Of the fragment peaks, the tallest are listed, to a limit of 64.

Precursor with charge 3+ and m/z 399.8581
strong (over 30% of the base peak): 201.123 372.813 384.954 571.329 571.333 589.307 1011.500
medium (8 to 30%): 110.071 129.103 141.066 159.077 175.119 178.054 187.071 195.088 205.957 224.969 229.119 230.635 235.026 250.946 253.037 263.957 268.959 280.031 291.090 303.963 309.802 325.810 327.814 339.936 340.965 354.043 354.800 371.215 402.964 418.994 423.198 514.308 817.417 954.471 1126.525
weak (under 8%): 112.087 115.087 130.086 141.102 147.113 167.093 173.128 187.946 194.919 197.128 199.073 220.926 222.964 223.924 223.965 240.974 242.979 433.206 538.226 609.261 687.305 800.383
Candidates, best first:
1. ADGHIDERER: almost certain
Chemical formula: C47H76N18O19; Theoretical neutral mass: 1196.5534 Da; Bonds covered: 7 of 9; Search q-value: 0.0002; Observed mass: 1196.552 Da; Order taken from the database: I5-D6, R8-E9
Fragment annotation: {"y1": 175.12, "y3^2": 230.64, "y4": 589.31, "y6": 817.42, "y7": 954.47, "y8": 1011.50, "y9": 1126.53, "b2": 187.07, "b6": 609.26, "y5-17": 687.31, "y6-17": 800.38, "a2": 159.08, "DGHI internal": 423.20, "imm H": 110.07, "imm R-17": 112.09}

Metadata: Digestion enzyme: trypsin. Recorded on Orbitrap Fusion. Multiply charged fragments may be listed at their singly charged m/z, since the data were charge-deconvoluted.